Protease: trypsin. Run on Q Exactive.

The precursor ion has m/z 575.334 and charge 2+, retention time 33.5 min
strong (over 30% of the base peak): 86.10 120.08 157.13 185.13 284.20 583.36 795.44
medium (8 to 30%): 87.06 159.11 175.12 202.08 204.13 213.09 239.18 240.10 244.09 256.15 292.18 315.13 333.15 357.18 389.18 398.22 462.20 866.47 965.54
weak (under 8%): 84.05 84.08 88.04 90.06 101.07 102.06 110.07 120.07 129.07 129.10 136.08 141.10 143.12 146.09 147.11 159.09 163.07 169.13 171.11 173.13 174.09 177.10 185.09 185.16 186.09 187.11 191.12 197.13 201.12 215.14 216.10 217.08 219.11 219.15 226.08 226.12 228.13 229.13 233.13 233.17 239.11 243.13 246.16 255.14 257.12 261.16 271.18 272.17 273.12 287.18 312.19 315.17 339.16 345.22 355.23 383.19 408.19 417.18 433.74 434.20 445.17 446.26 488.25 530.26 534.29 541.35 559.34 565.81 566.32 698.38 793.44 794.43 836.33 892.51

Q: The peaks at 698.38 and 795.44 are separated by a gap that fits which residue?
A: Gap: 97.06 | Match: proline (P) | Residue mass: 97.05

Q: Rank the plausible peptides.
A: ALVAPDPTLPR
ID confidence: firm, 99%
Other possibilities: -

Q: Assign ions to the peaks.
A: 175.12 y1, 272.17 y2, 583.36 y5, 292.18 y5²⁺, 698.38 y6, 795.44 y7, 398.22 y7²⁺, 866.47 y8, 433.74 y8²⁺, 965.54 y9, 185.13 b2, 284.20 b3, 355.23 b4, 255.14 y2-NH3, 157.13 a2, 143.12 int VA-CO, 171.11 int VA, 185.09 int PD-CO, 197.13 int TL-H2O, 213.09 int PD, 215.14 int TL, 312.19 int PTL, 383.19 int VAPD, 86.10 imm L/I, 88.04 imm D

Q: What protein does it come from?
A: Lipoprotein (MXAN_3579, Q1D6F4), residues 133 to 143.

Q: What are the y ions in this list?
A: y1, y2, y5, y6, y7, y8 and y9.

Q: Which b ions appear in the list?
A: b2, b3 and b4.